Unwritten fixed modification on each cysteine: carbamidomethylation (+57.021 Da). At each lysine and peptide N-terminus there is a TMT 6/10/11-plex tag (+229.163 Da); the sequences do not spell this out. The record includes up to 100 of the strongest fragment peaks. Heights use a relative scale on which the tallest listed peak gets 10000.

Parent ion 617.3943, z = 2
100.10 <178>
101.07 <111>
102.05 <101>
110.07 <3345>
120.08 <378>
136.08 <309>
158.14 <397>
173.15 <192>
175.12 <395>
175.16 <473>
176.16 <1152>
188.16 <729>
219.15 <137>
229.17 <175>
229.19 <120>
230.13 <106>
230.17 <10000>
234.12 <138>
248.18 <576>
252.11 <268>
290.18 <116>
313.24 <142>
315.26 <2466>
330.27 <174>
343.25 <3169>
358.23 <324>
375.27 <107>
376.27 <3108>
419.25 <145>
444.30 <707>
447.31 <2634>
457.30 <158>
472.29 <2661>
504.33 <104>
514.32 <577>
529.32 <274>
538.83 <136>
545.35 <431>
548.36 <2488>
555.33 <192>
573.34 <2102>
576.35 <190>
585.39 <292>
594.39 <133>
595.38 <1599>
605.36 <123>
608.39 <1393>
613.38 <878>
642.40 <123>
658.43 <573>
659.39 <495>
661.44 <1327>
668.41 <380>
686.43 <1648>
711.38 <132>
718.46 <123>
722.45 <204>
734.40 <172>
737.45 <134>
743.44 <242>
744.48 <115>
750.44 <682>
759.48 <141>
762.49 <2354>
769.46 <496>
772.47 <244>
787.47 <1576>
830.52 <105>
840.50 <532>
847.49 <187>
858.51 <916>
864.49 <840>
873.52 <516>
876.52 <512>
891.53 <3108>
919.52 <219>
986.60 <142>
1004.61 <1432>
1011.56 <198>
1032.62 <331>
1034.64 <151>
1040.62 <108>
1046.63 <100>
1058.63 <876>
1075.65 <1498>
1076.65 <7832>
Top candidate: IETLTAK
Assignment confidence: almost certain, 99%
Modifications: only the fixed ones
Elemental formula: C50[13C]8H102N10[15N]2O16
Calculated mass: 1232.7746 Da
Error: -0.4 ppm
Backbone bonds with an ion: 6 of 6
Protein's organism: Nematostella vectensis
Measured neutral mass: 1232.774 Da
Residues whose order the peaks leave open: none
Peak annotations:
| m/z | ion |
|---|---|
| 230.17 | cleaved tag |
| 343.25 | b1 |
| 376.27 | y1 |
| 891.53 | y6 |
| 472.29 | b2 |
| 447.31 | y2 |
| 548.36 | y3 |
| 315.26 | a1 |
| 762.49 | y5 |
| 573.34 | b3 |
| 686.43 | b4 |
| 787.47 | b5 |
| 608.39 | parent-H2O^2 |
| 661.44 | y4 |
| 858.51 | b6 |
| 444.30 | a2 |
| 658.43 | a4 |
| 840.50 | b6-H2O |
| 873.52 | y6-H2O |
| 769.46 | b5-H2O |
| 545.35 | a3 |
| 668.41 | b4-H2O |
| 555.33 | b3-H2O |
| 759.48 | a5 |
| 744.48 | y5-H2O |
| 830.52 | a6 |
| 102.05 | immonium E |

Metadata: Species sampled: Nematostella vectensis. Conditions of this sample: material: decellularized mesoglea (extracellular matrix). Cleavage enzyme: trypsin. Measurements were performed with Q Exactive as the instrument.